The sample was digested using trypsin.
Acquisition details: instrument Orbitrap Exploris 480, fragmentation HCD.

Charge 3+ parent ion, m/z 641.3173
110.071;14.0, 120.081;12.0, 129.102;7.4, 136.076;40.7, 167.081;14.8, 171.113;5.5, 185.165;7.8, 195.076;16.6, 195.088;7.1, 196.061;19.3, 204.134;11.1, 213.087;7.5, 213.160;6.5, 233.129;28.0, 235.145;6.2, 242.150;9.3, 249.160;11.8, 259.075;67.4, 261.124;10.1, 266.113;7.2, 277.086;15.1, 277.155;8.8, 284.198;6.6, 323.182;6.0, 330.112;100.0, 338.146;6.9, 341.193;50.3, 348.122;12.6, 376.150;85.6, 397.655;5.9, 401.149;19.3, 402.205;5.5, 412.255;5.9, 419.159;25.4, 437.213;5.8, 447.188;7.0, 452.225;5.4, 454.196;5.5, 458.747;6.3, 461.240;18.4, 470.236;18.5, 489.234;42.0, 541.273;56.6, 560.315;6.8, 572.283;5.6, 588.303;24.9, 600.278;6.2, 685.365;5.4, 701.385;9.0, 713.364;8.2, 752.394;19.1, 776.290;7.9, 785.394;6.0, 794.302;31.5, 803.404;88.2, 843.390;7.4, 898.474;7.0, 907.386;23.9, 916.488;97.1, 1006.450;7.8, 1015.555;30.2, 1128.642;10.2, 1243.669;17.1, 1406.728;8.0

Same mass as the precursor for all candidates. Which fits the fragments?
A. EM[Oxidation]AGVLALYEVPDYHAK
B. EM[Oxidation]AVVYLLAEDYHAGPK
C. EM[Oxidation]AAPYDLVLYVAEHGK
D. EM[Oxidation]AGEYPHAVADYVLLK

EM[Oxidation]AAPYDLVLYVAEHGK, labeled C. Matched b and y ions: 2 for A, 3 for B, 19 for C and 4 for D.

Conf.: 99%
Fragment matches:
* 110.071 = Imm-H
* 129.102 = y1-18
* 136.076 = Imm-Y
* 171.113 = int(VA)
* 185.165 = int(LV-28)
* 195.088 = int(HG)
* 204.134 = y2
* 213.087 = b2-64
* 213.160 = int(LV)
* 233.129 = int(PY-28)
* 249.160 = int(LY-28)
* 259.075 = b2-18
* 261.124 = int(PY)
* 277.086 = b2
* 277.155 = int(LY)
* 323.182 = y3-18
* 330.112 = b3-18
* 338.146 = int(AEH)
* 341.193 = y3
* 348.122 = b3
* 376.150 = int(PYD)
* 401.149 = b4-18
* 402.205 = y7^2
* 419.159 = b4
* 437.213 = int(VAEH)
* 447.188 = int(APYD)
* 452.225 = y4-18
* 458.747 = y8^2
* 470.236 = y4
* 489.234 = int(PYDL)
* 541.273 = y5
* 588.303 = int(PYDLV)
* 701.385 = int(PYDLVL)
* 752.394 = y13^2
* 776.290 = b7-18
* 785.394 = y7-18
* 794.302 = b7
* 803.404 = y7
* 843.390 = b8-64
* 898.474 = y8-18
* 907.386 = b8
* 916.488 = y8
* 1006.450 = b9
* 1015.555 = y9
* 1128.642 = y10
* 1243.669 = y11
* 1406.728 = y12